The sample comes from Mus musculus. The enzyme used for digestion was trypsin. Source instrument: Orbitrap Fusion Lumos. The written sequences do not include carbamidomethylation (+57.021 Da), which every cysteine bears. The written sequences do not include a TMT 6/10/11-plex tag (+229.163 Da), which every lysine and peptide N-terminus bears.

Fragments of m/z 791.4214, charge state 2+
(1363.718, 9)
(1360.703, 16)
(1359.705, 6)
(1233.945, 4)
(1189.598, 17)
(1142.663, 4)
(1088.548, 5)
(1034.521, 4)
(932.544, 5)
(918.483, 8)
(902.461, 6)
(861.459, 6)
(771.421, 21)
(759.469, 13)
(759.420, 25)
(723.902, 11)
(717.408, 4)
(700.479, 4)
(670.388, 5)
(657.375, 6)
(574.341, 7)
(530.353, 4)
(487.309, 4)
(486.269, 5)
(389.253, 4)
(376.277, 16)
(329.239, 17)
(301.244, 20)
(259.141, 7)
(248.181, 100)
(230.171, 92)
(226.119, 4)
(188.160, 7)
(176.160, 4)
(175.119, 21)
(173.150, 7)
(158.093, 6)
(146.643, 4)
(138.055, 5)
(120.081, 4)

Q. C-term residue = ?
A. R, that is, arginine.

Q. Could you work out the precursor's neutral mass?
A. Using (m/z − 1.00728) × 2, the mass is 1580.828 Da.

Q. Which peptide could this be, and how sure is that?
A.
1. VTGSM[+15.9949]NMLNLTR - 0.95
2. VTGSMNM[+15.9949]LNLTR - 0.05
Localization is not certain.

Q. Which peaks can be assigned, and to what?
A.
175.12 y1
389.25 y3
861.46 y7
329.24 b1
487.31 b3
574.34 b4
158.09 y1-NH3
259.14 y2-NH3
486.27 y4-NH3
1088.55 y10-CH4SO
1189.60 y11-CH4SO
657.38 b5-CH4SO
771.42 b6-CH4SO
902.46 b7-CH4SO
301.24 a1
759.42 precursor-CH4SO 2+
230.17 intact tag

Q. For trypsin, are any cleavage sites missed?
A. No missed sites.

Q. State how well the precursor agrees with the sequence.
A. Error in ppm: +4.1 (calculated m/z 791.4181).